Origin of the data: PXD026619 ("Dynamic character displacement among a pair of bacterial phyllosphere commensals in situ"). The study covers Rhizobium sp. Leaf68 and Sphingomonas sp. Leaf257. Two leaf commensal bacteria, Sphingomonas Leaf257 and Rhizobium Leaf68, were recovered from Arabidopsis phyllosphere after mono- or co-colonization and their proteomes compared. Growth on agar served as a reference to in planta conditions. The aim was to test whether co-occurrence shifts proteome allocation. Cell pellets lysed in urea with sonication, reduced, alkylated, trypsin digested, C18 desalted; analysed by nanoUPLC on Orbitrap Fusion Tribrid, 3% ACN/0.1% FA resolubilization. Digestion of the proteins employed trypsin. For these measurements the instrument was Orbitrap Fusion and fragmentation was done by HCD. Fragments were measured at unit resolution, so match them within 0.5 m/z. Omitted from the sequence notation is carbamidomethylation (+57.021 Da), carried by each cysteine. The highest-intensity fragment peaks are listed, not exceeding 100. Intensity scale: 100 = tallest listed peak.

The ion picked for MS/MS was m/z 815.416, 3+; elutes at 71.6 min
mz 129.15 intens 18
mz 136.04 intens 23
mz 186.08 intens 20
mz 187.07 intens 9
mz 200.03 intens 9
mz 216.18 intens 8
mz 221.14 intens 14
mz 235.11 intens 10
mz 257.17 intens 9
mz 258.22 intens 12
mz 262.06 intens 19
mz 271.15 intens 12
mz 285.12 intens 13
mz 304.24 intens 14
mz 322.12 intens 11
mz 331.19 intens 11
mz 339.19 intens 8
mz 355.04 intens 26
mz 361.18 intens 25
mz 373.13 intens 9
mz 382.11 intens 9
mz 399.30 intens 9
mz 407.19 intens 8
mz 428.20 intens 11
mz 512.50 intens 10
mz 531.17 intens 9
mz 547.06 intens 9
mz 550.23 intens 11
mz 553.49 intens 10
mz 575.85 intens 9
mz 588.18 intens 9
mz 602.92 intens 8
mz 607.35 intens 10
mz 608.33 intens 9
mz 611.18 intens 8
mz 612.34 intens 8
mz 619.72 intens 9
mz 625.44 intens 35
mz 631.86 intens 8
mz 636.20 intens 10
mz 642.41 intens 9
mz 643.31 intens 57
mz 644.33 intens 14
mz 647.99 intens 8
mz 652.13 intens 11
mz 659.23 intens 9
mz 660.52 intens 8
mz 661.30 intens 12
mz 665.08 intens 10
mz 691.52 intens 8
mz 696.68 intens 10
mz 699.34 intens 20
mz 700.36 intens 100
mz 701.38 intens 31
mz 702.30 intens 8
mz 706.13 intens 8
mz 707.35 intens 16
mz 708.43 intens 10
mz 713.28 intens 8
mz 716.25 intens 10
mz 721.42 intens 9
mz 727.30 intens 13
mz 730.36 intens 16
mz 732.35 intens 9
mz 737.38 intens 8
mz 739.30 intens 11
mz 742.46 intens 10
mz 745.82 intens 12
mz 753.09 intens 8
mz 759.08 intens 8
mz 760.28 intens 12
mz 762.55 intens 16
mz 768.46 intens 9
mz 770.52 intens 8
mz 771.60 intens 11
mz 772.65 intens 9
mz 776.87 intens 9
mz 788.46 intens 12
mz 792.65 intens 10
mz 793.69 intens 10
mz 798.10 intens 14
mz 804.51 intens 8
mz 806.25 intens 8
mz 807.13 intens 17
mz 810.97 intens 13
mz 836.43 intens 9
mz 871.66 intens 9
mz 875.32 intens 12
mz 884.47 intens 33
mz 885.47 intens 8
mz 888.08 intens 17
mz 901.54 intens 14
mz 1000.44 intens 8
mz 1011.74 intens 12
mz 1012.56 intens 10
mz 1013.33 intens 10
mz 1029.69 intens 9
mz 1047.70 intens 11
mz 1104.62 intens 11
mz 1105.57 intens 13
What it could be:
1) KNGVLISN(deam)GAGEAQGYALGPLEER - 70%
Measured neutral mass: 2443.226 Da
Fragment ions: 136.04 = imm(Y); 304.24 = y2; 399.30 = b4; 407.19 = y7^2; 625.44 = b6; 643.31 = y5; 644.33 = y5 M+1; 699.34 = b15^2; 700.36 = y6; 701.38 = y6 M+1; 884.47 = y8 or b9; 901.54 = b19^2 or y18-H2O^2; 1104.62 = y10